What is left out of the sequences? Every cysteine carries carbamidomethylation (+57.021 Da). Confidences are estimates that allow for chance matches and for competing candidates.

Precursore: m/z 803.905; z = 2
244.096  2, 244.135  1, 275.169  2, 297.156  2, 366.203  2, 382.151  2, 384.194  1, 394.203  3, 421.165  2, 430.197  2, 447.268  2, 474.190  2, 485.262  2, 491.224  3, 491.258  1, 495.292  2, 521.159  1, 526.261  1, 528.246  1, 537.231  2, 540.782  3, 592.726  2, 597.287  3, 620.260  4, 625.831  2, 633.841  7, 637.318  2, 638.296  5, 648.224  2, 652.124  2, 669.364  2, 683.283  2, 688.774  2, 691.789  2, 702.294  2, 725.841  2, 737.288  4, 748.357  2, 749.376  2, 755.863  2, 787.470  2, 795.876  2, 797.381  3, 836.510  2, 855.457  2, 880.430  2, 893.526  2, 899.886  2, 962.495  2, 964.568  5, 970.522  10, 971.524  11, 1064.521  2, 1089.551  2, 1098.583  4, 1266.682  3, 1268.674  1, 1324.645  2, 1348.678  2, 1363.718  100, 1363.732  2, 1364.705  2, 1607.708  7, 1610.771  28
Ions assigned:
y_2 +QK 275.169
y_8 970.522
y_9 +Q 1098.583
y_11 +PA 1266.682
y_11^2 633.841
y_12 +P 1363.718
b_2 +EN 244.096
y_7-H2O 855.457
y_9-H2O^2 540.782
b_4-NH3 421.165
b_5-H2O 491.224
b_6-NH3 620.260
internal PAQ 297.156
internal PQEEI 597.287
y_8 iso1 971.524
ID: ENPPAQPQEEIVQK
Estimated probability: 90%
Mods: none; Calculated monoisotopic mass: 1605.7999 Da; Share of listed intensity explained: 54%; Taxon: Mus musculus; Residues the ladder does not order: E1-N2, P4-A5, P7-V12, Q13-K14

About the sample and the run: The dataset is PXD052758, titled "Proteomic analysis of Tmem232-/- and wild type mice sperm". Organism: Mus musculus. The study asks how loss of the transmembrane protein TMEM232 causes immotile, malformed sperm and male infertility in mice. Sperm from caudal epididymides of three Tmem232 knockout and three wild-type adult mice were compared by TMT-labelled quantitative proteomics. Sample details: material: sperm from caudal epididymis; time: 8 weeks old; multiplexed genotypes: Tmem232 knockout and wild type. Protein digestion was performed with trypsin. Recorded on timsTOF Pro. Fragment m/z values are singly charged equivalents where a charge could be assigned, and as recorded otherwise.